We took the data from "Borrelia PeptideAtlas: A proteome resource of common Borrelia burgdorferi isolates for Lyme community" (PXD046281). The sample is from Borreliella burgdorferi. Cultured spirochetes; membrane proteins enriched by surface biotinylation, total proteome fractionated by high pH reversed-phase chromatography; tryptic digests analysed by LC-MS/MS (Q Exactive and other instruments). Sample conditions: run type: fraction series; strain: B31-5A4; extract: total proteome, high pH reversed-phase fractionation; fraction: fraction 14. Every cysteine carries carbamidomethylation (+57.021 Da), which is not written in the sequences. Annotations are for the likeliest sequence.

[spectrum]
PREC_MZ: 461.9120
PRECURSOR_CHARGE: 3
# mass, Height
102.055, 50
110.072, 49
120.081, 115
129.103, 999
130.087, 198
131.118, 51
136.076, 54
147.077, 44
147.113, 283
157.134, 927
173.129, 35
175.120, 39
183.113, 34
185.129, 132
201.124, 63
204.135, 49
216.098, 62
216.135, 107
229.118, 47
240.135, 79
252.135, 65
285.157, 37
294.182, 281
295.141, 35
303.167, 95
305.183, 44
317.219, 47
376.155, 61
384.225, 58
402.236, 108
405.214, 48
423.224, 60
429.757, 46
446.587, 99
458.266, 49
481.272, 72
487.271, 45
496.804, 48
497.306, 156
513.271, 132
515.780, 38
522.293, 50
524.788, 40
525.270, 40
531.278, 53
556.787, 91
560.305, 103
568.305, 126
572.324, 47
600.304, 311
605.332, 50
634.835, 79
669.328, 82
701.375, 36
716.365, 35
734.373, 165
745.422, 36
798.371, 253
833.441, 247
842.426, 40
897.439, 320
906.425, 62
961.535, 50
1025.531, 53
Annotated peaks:
imm E: 102.055
imm F: 120.081
y(1)-18: 129.103
y(1)-17: 130.087
y(1): 147.113
a(2): 157.134
int(IS-28): 173.129
int(IS-18): 183.113
b(2): 185.129
int(IS): 201.124
int(SK): 216.135
int(VE): 229.118
int(SSK-18): 285.157
y(2): 294.182
int(SSK): 303.167
int(VEM[Oxidation]): 376.155
int(SSKV): 402.236
y(3)-18: 405.214
y(3): 423.224
y(8)-64^2: 481.272
y(8)^2: 513.271
y(4): 522.293
y(9)-64^2: 524.788
y(9)^2: 556.787
y(10)-64^2: 568.305
y(10)^2: 600.304
y(5)-64: 605.332
y(5): 669.328
y(6)-64: 734.373
y(6): 798.371
y(7)-64: 833.441
y(7): 897.439
y(8)-64: 961.535
y(8): 1025.531
Interpretation: AISSKVEM[Oxidation]VEFK (99%)
Mass error: +1.9 ppm; Intensity explained: 77%; Bonds covered: 10 of 11; Neutral mass: 1382.714 Da